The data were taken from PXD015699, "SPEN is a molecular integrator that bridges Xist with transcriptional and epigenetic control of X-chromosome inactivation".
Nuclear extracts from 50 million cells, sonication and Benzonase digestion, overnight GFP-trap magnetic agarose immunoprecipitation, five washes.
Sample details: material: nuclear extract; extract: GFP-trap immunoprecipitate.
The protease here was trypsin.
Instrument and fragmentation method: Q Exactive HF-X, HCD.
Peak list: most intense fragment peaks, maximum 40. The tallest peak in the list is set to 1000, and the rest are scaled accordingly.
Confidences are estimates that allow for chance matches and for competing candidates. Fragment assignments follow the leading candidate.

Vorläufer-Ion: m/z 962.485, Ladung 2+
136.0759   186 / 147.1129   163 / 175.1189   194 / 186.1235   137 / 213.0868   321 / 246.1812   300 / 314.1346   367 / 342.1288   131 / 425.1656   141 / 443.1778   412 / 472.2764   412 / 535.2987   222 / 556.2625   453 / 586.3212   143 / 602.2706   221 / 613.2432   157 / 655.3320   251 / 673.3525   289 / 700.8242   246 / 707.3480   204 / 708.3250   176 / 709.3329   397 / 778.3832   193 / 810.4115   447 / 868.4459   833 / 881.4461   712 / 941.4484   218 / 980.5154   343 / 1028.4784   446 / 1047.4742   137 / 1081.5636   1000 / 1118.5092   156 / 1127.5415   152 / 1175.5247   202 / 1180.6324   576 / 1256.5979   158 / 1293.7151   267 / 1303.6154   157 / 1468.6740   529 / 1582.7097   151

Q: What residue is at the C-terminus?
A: It is lysine (K).

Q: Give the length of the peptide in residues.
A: Its length is 18 residues.

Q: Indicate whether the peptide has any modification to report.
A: None to report.

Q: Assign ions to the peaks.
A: 147.11 y1+, 246.18 y2+, 472.28 y4+, 586.32 y5+, 673.35 y6+, 810.41 y7+, 881.45 y8+, 980.52 y9+, 1081.56 y10+, 1180.63 y11+, 1293.72 y12+, 868.45 y16++, 613.24 b6-H2O+, 213.09 PD internal, 314.13 TPD internal, 443.18 PDTE internal, 556.26 PDTEL internal, 655.33 PDTELV internal

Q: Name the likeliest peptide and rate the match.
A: STPDTELVTVAHSNPEVK
Match confidence: almost certain, 99%
Could also be: nothing close

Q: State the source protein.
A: Cyclin-dependent kinase 12 (Cdk12, Q14AX6), residues 453 to 470.